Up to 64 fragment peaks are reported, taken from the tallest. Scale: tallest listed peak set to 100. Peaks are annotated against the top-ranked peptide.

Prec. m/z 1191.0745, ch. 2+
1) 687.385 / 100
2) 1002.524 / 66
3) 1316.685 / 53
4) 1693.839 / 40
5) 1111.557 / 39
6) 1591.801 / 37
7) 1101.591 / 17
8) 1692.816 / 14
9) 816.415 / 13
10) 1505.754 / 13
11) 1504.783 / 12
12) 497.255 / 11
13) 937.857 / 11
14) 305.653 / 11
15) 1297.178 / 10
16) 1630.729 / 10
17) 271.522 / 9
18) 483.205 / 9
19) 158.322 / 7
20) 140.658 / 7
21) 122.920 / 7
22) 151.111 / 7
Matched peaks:
* 687.385 = y6
* 816.415 = y7
* 1002.524 = y9
* 1101.591 = y10
* 1316.685 = y12
* 1504.783 = y14
* 1591.801 = y15
* 1692.816 = y16
Suggested sequence: NGSETSLTSSTSQVSVEPSQSLR
Confidence: 90%
Runners-up: none
Monoisotopic mass: 2380.1354 Da
Matched intensity: 62%
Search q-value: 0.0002
Species: Trichoplusia ni
Residues whose order the peaks leave open: N1-L7, S10-T11, S12-Q13, S15-V16, P18-R23

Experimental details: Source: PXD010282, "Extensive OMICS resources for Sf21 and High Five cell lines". Species in the dataset: Spodoptera frugiperda and Trichoplusia ni. Sample details: strain: High Five; material: cells; extract: tryptic peptides, high pH reversed-phase prefractionated; method: MaxQuant Andromeda peak list, HCD FTMS. Cleavage enzyme: trypsin. Where isotope peaks gave a fragment's charge, it was converted to its singly charged m/z.